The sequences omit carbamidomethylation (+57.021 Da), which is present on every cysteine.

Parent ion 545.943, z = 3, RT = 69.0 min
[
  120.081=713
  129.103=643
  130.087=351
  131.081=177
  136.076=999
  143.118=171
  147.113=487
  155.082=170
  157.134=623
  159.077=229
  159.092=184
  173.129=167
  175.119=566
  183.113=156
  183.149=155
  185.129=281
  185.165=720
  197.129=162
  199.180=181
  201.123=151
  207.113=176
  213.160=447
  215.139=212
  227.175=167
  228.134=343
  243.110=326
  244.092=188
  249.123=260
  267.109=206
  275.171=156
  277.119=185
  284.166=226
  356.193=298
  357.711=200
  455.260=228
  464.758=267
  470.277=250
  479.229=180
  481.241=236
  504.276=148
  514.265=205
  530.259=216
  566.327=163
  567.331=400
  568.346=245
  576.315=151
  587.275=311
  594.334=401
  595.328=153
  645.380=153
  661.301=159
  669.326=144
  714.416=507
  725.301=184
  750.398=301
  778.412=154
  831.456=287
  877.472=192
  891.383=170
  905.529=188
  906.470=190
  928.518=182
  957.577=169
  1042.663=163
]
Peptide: VINQILTEMDGM(+15.99)GAK - highly likely / VINQILTEM(+15.99)DGMGAK - less likely
The site of the modification is ambiguous.
Mods: oxidation on M12
Monoisotopic mass: 1634.8008 Da
Cleavages seen: 7 of 14
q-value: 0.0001
Neutral mass: 1634.807 Da
Order not fixed by the main ion series: V1-I2, N3-Q4, L6-E8, M9-D10, G11-M12, G13-A14
Explained peaks for the first candidate:
[
  120.081=713 (n/a)
  129.103=643 (y1-H2O)
  130.087=351 (y1-NH3)
  131.081=177 (n/a)
  136.076=999 (n/a)
  143.118=171 (n/a)
  147.113=487 (y1)
  155.082=170 (n/a)
  157.134=623 (n/a)
  159.077=229 (n/a)
  159.092=184 (n/a)
  173.129=167 (n/a)
  175.119=566 (n/a)
  183.113=156 (n/a)
  183.149=155 (n/a)
  185.129=281 (n/a)
  185.165=720 (a2)
  197.129=162 (n/a)
  199.180=181 (n/a)
  201.123=151 (y2-NH3)
  207.113=176 (n/a)
  213.160=447 (b2)
  215.139=212 (n/a)
  227.175=167 (n/a)
  228.134=343 (n/a)
  243.110=326 (n/a)
  244.092=188 (n/a)
  249.123=260 (n/a)
  267.109=206 (n/a)
  275.171=156 (y3)
  277.119=185 (n/a)
  284.166=226 (n/a)
  356.193=298 (n/a)
  357.711=200 (n/a)
  455.260=228 (b4)
  464.758=267 (n/a)
  470.277=250 (n/a)
  479.229=180 (y5)
  481.241=236 (n/a)
  504.276=148 (n/a)
  514.265=205 (n/a)
  530.259=216 (y6-CH4SO)
  566.327=163 (n/a)
  567.331=400 (n/a)
  568.346=245 (b5)
  576.315=151 (n/a)
  587.275=311 (n/a)
  594.334=401 (n/a)
  595.328=153 (n/a)
  645.380=153 (n/a)
  661.301=159 (y7-CH4SO)
  669.326=144 (n/a)
  714.416=507 (n/a)
  725.301=184 (y7)
  750.398=301 (n/a)
  778.412=154 (n/a)
  831.456=287 (n/a)
  877.472=192 (n/a)
  891.383=170 (y9-CH4SO)
  905.529=188 (n/a)
  906.470=190 (n/a)
  928.518=182 (n/a)
  957.577=169 (n/a)
  1042.663=163 (n/a)
]

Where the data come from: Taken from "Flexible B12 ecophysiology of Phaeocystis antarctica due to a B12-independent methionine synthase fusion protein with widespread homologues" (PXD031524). The material is from Phaeocystis antarctica. The digestion used trypsin. Data were collected on Q Exactive.